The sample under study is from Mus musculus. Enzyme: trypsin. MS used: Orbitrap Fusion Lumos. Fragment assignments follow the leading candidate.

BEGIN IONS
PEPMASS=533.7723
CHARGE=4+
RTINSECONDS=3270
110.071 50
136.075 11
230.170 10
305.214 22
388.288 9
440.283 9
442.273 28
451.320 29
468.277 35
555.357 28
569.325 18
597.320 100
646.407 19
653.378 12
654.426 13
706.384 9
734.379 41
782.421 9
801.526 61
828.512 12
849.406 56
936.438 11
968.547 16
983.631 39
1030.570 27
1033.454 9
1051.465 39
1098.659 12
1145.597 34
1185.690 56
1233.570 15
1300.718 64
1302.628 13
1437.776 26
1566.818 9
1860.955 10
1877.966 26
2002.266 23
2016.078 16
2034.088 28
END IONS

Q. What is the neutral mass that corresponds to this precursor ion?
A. Result 2131.060 Da; calc: (m/z − 1.00728) × 4.

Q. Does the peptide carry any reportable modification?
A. Affirmative: a TMTpro tag on the N-terminus, phosphorylation on S8 and a TMTpro tag on K12.

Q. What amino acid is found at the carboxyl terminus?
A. K, that is, lysine.

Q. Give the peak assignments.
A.
y1 +K(tmtpro)	451.320
y4 +PPR	801.526
b1 +(tmtpro)-Y	468.277
b2 +E	597.320
b3 +H	734.379
b4 +D	849.406
b5 +S	936.438
b6 +D	1051.465
y6-H3PO4	983.631
y7-H3PO4	1098.659
y8-H3PO4	1185.690
y9-H3PO4	1300.718
y10-H3PO4	1437.776
y11-H3PO4	1566.818
b6-H2O	1033.454
b8-H3PO4	1233.570
a1	440.283
a2	569.325
a3	706.384
imm(H)	110.071
imm(Y)	136.075
cleaved tag	305.214

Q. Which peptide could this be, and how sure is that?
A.
1. (tmtpro)-YEHDSDLS(ph)PPRK(tmtpro) (confidence 99%)

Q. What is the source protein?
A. BUD13 homolog (Bud13, Q8R149), residues 337 to 348.

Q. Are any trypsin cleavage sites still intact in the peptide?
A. 1, located after R11.